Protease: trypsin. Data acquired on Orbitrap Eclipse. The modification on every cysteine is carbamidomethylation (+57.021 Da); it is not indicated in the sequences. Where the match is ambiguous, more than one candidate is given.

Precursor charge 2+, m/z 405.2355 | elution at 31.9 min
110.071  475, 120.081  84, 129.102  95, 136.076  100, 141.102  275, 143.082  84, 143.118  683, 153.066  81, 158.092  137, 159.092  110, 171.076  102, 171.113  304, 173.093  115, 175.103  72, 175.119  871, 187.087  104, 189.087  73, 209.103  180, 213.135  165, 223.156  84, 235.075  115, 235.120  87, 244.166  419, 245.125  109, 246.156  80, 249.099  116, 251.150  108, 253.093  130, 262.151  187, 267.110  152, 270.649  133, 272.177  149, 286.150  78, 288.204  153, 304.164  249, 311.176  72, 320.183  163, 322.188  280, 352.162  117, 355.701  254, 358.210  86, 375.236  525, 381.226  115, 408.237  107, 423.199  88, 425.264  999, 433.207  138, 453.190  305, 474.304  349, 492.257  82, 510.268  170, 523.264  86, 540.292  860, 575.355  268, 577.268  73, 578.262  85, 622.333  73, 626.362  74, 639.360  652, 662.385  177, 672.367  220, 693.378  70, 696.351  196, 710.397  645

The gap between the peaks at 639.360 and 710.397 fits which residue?
Subtraction gives 71.037, which matches the residue mass of alanine (A) (71.037).

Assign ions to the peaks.
ion	m/z
imm. H	110.071
a2	143.118
y1-NH3	158.092
b2	171.113
y1	175.119
int HL-CO	223.156
int HL	251.150
int DH	253.093
y4 2+	270.649
y2	288.204
y5-H2O 2+	311.176
y5 2+	320.183
int VDH	352.162
y6 2+	355.701
y3-NH3	408.237
int AVDH	423.199
y3	425.264
y4-NH3	523.264
y4	540.292
y5-NH3	622.333
y5	639.360
y6-NH3	693.378
y6	710.397

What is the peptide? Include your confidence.
VAVDHLR - 99%
Probably co-isolated: M[Oxidation]STVLSR (2+), giving b2 235.075, y2 262.151, y3 375.236, y4 474.304, y5 575.355, y6 662.385